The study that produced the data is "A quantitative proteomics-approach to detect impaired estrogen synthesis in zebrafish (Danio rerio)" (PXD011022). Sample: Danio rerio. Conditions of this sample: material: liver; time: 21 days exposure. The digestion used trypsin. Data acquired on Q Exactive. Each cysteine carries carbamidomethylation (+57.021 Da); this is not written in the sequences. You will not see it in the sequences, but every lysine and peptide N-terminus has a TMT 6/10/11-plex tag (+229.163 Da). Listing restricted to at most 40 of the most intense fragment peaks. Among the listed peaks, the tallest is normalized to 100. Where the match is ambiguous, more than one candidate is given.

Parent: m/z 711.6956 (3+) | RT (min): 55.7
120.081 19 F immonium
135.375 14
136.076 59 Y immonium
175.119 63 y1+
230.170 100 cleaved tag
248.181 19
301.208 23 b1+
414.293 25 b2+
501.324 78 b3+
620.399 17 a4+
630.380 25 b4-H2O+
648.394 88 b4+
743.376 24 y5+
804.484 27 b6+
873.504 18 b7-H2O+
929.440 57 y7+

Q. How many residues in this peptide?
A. Number of residues: 17.

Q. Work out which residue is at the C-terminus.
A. R (arginine).

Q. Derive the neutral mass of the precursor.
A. 2132.065 Da, calculated as (m/z − 1.00728) × 3.

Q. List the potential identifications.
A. {"AISFVGSNQAGEYIYER": "confident, 99%"}

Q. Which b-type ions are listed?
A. b1, b2, b3, b4 and b6.

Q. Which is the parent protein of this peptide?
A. Methylmalonate-semialdehyde/malonate-semialdehyde dehydrogenase [acylating], mitochondrial (aldh6a1, Q6DHT4), residues 246 to 262.

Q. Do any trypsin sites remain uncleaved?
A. None were missed.